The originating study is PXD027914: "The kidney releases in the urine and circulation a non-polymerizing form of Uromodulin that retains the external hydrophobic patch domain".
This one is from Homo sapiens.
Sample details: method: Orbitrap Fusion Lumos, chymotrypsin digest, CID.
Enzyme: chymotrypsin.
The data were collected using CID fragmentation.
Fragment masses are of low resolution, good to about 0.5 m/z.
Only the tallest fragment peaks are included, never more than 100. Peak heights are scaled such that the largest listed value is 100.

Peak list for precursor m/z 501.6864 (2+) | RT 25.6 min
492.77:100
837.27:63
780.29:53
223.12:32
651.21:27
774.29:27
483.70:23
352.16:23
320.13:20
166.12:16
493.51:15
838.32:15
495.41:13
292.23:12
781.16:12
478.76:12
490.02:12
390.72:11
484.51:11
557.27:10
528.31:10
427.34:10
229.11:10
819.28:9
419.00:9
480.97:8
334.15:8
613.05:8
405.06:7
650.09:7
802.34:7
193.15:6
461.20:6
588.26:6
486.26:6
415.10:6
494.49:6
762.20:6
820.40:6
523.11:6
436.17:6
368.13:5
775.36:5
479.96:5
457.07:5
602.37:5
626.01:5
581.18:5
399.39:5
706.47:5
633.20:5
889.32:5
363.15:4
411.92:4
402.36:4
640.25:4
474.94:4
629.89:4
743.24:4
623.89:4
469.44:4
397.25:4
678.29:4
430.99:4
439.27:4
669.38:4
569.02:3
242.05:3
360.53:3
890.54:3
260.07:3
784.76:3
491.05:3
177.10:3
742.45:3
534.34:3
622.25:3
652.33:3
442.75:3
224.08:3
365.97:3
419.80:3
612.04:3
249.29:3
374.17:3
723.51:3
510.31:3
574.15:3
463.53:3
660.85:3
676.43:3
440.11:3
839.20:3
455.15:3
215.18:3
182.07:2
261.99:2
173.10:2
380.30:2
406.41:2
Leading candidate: TC(cam)TC(cam)QEGF - almost certain
Modifications: carbamidomethylation on C2 and carbamidomethylation on C4
Molecular formula: C39H59N11O16S2
Monoisotopic mass: 1001.3583 Da
Source protein: Uromodulin (UMOD, P07911)
Cleavage: one end was not made by the enzyme
Residues whose order the peaks leave open: T1-T3
Peak identities:
166.12  y1
223.12  y2
334.15  y3-H2O
352.16  y3
363.15  b3
492.77  precursor-H2O^2
523.11  b4
622.25  y5-H2O
633.20  b5-H2O
640.25  y5
651.21  b5
652.33  b5 iso1
780.29  b6
781.16  b6 iso1
819.28  b7-H2O
820.40  b7-H2O iso1
837.27  b7
838.32  b7 iso1